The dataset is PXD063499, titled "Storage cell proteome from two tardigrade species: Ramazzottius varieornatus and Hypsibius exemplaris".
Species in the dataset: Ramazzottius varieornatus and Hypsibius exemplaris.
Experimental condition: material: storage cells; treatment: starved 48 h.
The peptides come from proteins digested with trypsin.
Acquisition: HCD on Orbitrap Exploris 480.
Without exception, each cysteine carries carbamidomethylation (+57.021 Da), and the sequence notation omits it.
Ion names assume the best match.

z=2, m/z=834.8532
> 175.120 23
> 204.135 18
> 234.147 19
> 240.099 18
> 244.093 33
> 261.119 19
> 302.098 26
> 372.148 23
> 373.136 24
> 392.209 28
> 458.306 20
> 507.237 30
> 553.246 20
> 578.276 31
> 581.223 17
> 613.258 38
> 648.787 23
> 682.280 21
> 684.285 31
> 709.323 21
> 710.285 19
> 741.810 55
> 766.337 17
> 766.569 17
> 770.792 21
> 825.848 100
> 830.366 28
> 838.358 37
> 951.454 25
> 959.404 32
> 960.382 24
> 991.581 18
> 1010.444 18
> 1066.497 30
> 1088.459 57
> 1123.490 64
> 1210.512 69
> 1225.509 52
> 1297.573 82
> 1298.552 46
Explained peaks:
parent-H2O(2+): 825.85
y13: 1297.57
y12: 1210.51
y11: 1123.49
y8: 838.36
b3: 244.09
y6: 578.28
y5: 507.24
y4: 392.21
y9: 951.45
b10: 960.38
b4: 372.15
y7: 709.32
y11-H2O(2+): 553.25
y2: 234.15
Likeliest peptide: GGEQSSGDIEMADASSK 99%
Monoisotopic mass: 1667.6945 Da
Mass error: -1.6 ppm
Share of listed intensity explained: 47%
Cleavages seen: 11 of 16
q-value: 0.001
From protein: Damage suppressor protein (Dsup, P0DOW4)
Position in protein: 300-316